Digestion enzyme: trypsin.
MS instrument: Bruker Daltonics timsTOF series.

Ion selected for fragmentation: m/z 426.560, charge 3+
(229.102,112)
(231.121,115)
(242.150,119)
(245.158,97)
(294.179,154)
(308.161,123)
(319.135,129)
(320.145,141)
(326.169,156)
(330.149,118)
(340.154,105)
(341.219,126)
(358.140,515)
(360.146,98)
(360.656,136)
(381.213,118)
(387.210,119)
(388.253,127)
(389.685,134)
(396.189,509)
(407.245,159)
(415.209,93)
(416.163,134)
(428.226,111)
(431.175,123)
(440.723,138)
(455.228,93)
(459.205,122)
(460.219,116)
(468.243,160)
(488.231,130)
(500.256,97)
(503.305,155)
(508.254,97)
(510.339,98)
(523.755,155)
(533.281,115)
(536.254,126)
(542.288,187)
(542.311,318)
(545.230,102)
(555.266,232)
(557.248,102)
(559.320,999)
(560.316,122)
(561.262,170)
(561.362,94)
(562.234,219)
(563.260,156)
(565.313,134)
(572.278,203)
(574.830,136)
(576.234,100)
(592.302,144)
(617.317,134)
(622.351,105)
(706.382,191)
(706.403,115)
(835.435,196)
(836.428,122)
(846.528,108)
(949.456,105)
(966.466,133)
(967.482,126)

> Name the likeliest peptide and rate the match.
LTPMEFGNLQK
Assignment confidence: very high

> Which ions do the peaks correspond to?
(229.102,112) [?]
(231.121,115) [?]
(242.150,119) [?]
(245.158,97) [?]
(294.179,154) [b3-18]
(308.161,123) [?]
(319.135,129) [?]
(320.145,141) [?]
(326.169,156) [?]
(330.149,118) [internal TPM]
(340.154,105) [?]
(341.219,126) [?]
(358.140,515) [internal PME]
(360.146,98) [?]
(360.656,136) [?]
(381.213,118) [?]
(387.210,119) [?]
(388.253,127) [y3]
(389.685,134) [?]
(396.189,509) [?]
(407.245,159) [?]
(415.209,93) [?]
(416.163,134) [?]
(428.226,111) [?]
(431.175,123) [?]
(440.723,138) [?]
(455.228,93) [?]
(459.205,122) [?]
(460.219,116) [?]
(468.243,160) [?]
(488.231,130) [?]
(500.256,97) [?]
(503.305,155) [?]
(508.254,97) [?]
(510.339,98) [?]
(523.755,155) [y9-17^2+]
(533.281,115) [?]
(536.254,126) [?]
(542.288,187) [y5-17]
(542.311,318) [?]
(545.230,102) [?]
(555.266,232) [?]
(557.248,102) [?]
(559.320,999) [y5]
(560.316,122) [?]
(561.262,170) [?]
(561.362,94) [?]
(562.234,219) [internal PMEFG]
(563.260,156) [?]
(565.313,134) [?]
(572.278,203) [b5]
(574.830,136) [?]
(576.234,100) [?]
(592.302,144) [?]
(617.317,134) [?]
(622.351,105) [?]
(706.382,191) [y6]
(706.403,115) [?]
(835.435,196) [y7]
(836.428,122) [?]
(846.528,108) [?]
(949.456,105) [y8-17]
(966.466,133) [y8]
(967.482,126) [?]

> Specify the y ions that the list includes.
y3, y5, y6, y7 and y8.